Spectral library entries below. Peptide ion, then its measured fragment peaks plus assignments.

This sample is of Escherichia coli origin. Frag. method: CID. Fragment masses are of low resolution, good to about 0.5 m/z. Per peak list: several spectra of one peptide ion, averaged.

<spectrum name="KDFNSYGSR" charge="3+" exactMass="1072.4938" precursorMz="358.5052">
<mz>593.20 592.20 575.00 574.20 556.00 546.20 522.10 506.50 505.20 501.50 489.40 488.30 487.40 483.20 482.40 481.70 474.30 464.20 451.00 444.30 436.90 428.50 418.70 415.30 397.70 391.20 378.80 377.90 369.20 352.20 350.30 349.60 348.20 347.00 344.30 341.20 340.30 339.10 338.10 336.60 333.40 332.60 324.00 320.30 319.10 300.70 296.60 287.70 285.20 282.60 279.20 276.30 273.90 272.10 262.20 244.40 241.70 233.40 188.30 175.20 171.50 160.30 147.30 136.30</mz>
<intensity>2 17 2 6 1 12 2 1 6 1 3 3 2 1 13 1 4 4 2 3 2 1 3 2 5 1 2 15 18 3 1 14 1 99 3 6 3 2 5 2 1 2 3 5 100 2 13 5 5 3 2 5 2 1 4 2 7 2 2 3 3 1 3 9</intensity>
<assignment>"b5 isotope" "b5" "" "b5-H2O" "" "" "" "" "b4" "" "" "" "" "y4 isotope" "y4" "" "" "" "" "" "" "" "" "" "" "" "" "b6++" "b6-H2O++" "" "" "" "" "" "" "" "" "" "" "" "" "" "" "" "y3" "" "b5++" "" "y5++" "" "" "" "" "" "y2" "" "y4++" "" "" "" "" "" "" ""</assignment>
</spectrum>
Confidence: confident, 99%

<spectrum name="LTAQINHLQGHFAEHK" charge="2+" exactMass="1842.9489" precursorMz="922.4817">
<mz>1562.70 1561.80 1560.70 1543.70 1432.70 1431.70 1430.80 1361.70 1360.70 1318.60 1317.50 1300.60 1299.60 1214.60 1213.60 1204.50 1203.60 1185.50 1076.50 1067.50 1066.50 1020.50 1019.50 937.50 936.50 913.60 905.60 904.80 900.50 896.60 896.20 893.60 892.50 891.60 883.10 874.60 873.60 866.30 858.70 857.60 850.70 849.70 841.50 840.70 835.70 827.70 826.60 825.40 815.70 808.40 807.30 806.40 781.20 780.40 779.40 778.40 772.10 771.30 768.50 762.60 716.70 716.10 631.40 484.30</mz>
<intensity>7 20 25 6 7 12 5 6 13 9 17 6 5 6 12 6 13 6 6 6 13 7 18 5 11 25 50 100 9 8 9 6 8 21 4 5 4 4 43 7 23 64 13 15 20 5 12 20 13 6 17 4 14 7 5 10 6 8 5 5 6 5 8 5</intensity>
<assignment>"" "b14 isotope" "b14" "b14-NH3" "b13 isotope" "b13" "y12" "b12 isotope" "b12" "y11 isotope" "y11" "y11-NH3" "y11-H2O" "b11 isotope" "b11" "y10 isotope" "y10" "" "b10" "y9 isotope" "y9" "b9 isotope" "b9" "" "" "parent-H2O++" "" "" "" "" "" "" "b8 isotope" "b8" "" "" "b8-H2O" "" "" "" "" "b15++" "" "" "" "" "y7 isotope" "y7" "y14++" "" "y7-H2O" "y14-H2O++" "" "" "b7 isotope" "b7" "" "" "" "" "" "" "y5" "y4"</assignment>
</spectrum>
Confidence: confident, 99%

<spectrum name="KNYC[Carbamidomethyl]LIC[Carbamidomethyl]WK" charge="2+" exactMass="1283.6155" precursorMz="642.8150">
<mz>1158.50 1157.40 1156.30 1139.40 1138.30 1044.40 1043.40 1042.40 1001.50 1000.30 953.40 952.30 944.60 935.50 880.40 879.40 841.70 833.30 826.30 815.50 793.40 792.30 783.60 775.40 774.40 764.60 725.30 720.60 719.30 679.20 662.30 635.40 634.30 633.50 631.70 630.60 626.30 625.40 624.60 621.70 616.40 607.30 606.30 598.40 597.50 592.50 588.60 585.30 581.30 580.00 578.80 569.10 560.70 559.30 549.10 542.50 541.20 520.50 494.20 493.20 476.20 475.40 333.10 226.10</mz>
<intensity>7 29 67 7 11 4 13 29 6 8 5 12 4 5 8 23 5 4 7 4 8 20 4 8 7 4 8 4 9 6 4 35 100 41 5 17 9 15 10 8 8 11 19 4 10 13 8 6 5 4 10 8 4 5 5 5 12 4 11 33 4 7 10 5</intensity>
<assignment>"" "y8 isotope" "y8" "" "b8" "" "y7 isotope" "y7" "" "" "b7 isotope" "b7" "" "" "y6 isotope" "y6" "" "" "" "" "b6 isotope" "b6" "" "b6-NH3" "b6-H2O" "" "" "" "y5" "b5" "b5-NH3" "" "" "parent-H2O++" "" "" "" "" "" "" "" "" "y4" "" "" "" "" "" "" "" "y8++" "" "" "" "b4-NH3" "" "" "" "y3 isotope" "y3" "" "" "y2" "b2-NH3"</assignment>
</spectrum>
Confidence: confident, 99%

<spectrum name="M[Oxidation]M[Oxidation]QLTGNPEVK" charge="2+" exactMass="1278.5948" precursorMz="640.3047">
<mz>1133.50 1034.30 986.50 985.50 969.50 968.50 873.00 864.50 858.50 857.40 831.10 830.20 821.80 815.30 814.40 808.30 791.40 790.30 787.70 778.50 745.40 744.40 731.50 730.50 722.90 646.40 645.30 644.30 643.30 614.20 612.30 610.80 609.50 608.50 607.50 602.20 600.50 599.40 598.20 591.40 590.50 587.50 586.40 583.10 582.20 578.20 576.50 575.80 570.60 569.50 568.00 567.00 566.00 558.60 536.20 513.30 508.20 484.30 473.20 472.30 423.20 359.20 295.10 246.20</mz>
<intensity>10 9 13 33 7 19 13 7 19 56 26 12 16 10 12 24 6 8 17 11 36 100 12 15 8 10 8 7 16 8 16 8 10 41 11 9 11 30 14 10 9 10 15 7 77 8 41 14 14 7 9 8 9 7 29 6 7 7 8 51 17 12 13 9</intensity>
<assignment>"b10" "b9" "y9 isotope" "y9" "y9-NH3 isotope" "y9-NH3" "" "" "y8 isotope" "y8" "" "" "" "" "" "b7" "" "b7-H2O" "" "" "y7 isotope" "y7" "" "" "" "" "" "y6 isotope" "y6" "" "" "" "" "" "" "" "" "" "" "" "" "" "y5" "" "" "" "" "" "" "" "" "" "" "" "b4" "" "a4" "y9-H2O++" "y4 isotope" "y4" "b3" "" "b2" "y2"</assignment>
</spectrum>
Confidence: confident, 99%

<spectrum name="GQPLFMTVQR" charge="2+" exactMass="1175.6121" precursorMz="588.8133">
<mz>1002.40 992.40 991.50 894.50 874.20 817.50 802.30 782.60 781.30 775.10 759.70 752.10 713.70 674.30 662.50 658.10 657.30 656.50 635.20 634.20 563.10 554.70 544.20 543.10 525.90 524.00 521.80 506.90 504.30 503.40 502.70 501.10 498.40 497.00 496.20 488.20 487.50 475.10 461.30 440.80 402.30 396.00 303.20 211.30 185.20 169.10</mz>
<intensity>1 13 28 2 1 4 3 3 18 1 1 1 1 4 1 1 1 1 3 14 3 2 3 6 3 2 1 1 1 6 1 1 2 17 100 1 5 1 1 1 2 3 2 1 1 1</intensity>
<assignment>"" "y8 isotope" "y8" "y7" "" "" "" "" "y6" "" "" "" "" "b6" "" "" "" "" "y5 isotope" "y5" "" "" "b5 isotope" "b5" "" "" "" "" "y4 isotope" "y4" "" "" "" "" "y8++" "" "" "" "" "" "" "b4" "" "" "" ""</assignment>
</spectrum>
Confidence: confident, 99%

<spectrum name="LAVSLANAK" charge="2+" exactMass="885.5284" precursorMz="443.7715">
<mz>774.50 773.30 740.30 723.60 718.20 703.30 702.30 684.30 669.30 652.30 604.30 603.20 585.00 558.00 556.50 554.90 537.40 517.20 516.30 485.10 484.00 466.80 466.10 455.80 435.90 435.10 428.90 426.90 426.30 422.80 421.60 414.30 404.20 403.20 398.80 387.30 386.00 379.90 371.10 368.20 367.00 358.30 353.40 352.50 351.80 350.30 343.10 333.30 332.30 317.30 314.40 285.10 284.10 240.10 239.10 228.20 218.20 187.10 186.10 185.10 183.10 158.20 157.20 147.10</mz>
<intensity>4 5 2 2 1 45 100 1 1 1 23 58 2 3 2 7 2 4 18 4 12 3 5 2 5 55 2 5 5 3 6 4 8 34 3 2 1 1 6 1 5 3 2 7 16 2 4 2 8 1 2 1 6 2 9 3 2 2 2 24 1 1 6 1</intensity>
<assignment>"" "y8" "" "" "" "y7 isotope" "y7" "" "" "" "y6 isotope" "y6" "" "" "" "" "" "y5 isotope" "y5" "b5 isotope" "b5" "" "b5-H2O" "" "" "parent-H2O++" "" "" "" "" "" "" "y4 isotope" "y4" "" "y8++" "" "" "b4" "" "" "" "" "" "y7++" "" "" "" "y3" "" "" "" "b3" "" "" "" "" "" "" "b2" "" "" "" ""</assignment>
</spectrum>
Confidence: confident, 99%